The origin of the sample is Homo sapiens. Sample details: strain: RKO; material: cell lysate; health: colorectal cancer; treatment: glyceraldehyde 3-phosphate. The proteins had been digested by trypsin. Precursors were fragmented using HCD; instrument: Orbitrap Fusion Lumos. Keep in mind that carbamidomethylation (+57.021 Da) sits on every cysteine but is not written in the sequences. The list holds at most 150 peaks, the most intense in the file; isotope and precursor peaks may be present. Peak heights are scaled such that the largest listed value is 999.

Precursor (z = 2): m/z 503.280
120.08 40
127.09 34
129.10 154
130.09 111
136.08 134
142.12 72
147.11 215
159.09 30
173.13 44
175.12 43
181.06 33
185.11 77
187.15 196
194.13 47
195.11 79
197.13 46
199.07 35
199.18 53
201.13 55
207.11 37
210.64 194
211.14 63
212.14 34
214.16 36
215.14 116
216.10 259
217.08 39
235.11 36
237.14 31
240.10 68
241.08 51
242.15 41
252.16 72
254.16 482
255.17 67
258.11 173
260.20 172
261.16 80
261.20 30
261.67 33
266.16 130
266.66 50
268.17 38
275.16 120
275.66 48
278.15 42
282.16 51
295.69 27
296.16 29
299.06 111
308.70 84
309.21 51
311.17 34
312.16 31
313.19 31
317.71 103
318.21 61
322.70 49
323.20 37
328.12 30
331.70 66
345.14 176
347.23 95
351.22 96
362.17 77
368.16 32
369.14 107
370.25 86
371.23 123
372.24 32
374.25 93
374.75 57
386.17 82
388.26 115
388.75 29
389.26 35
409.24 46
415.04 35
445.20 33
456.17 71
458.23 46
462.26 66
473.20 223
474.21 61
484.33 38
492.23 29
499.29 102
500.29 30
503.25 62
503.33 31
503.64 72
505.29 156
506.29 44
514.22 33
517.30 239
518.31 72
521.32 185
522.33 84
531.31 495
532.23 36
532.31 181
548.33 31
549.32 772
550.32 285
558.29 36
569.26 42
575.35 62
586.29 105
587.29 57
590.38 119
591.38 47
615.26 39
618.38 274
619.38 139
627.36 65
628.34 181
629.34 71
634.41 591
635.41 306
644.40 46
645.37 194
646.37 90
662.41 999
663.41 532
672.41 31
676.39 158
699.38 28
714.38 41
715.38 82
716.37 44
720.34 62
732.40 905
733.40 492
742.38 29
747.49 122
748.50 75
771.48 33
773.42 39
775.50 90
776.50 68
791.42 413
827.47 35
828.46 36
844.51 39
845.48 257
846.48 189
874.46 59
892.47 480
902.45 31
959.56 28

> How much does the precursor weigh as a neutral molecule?
1004.545 Da, i.e. (m/z − 1.00728) × 2.

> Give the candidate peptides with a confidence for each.
ITDTLDSIK, probability 99%

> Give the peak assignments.
y1-18 129.10; y1-17 130.09; y1 147.11; a2 187.15; b2-18 197.13; b2 215.14; y2 260.20; y2 M+1 261.20; b3-18 312.16; y3 347.23; y4 462.26; y5 575.35; y6 676.39; y7-18 773.42; y7 791.42; y8-18 874.46; y8 892.47

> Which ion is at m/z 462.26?
m/z 462.26 is due to y4, that is, the last 4 residues (DSIK), charge 1+.

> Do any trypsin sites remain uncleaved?
Zero.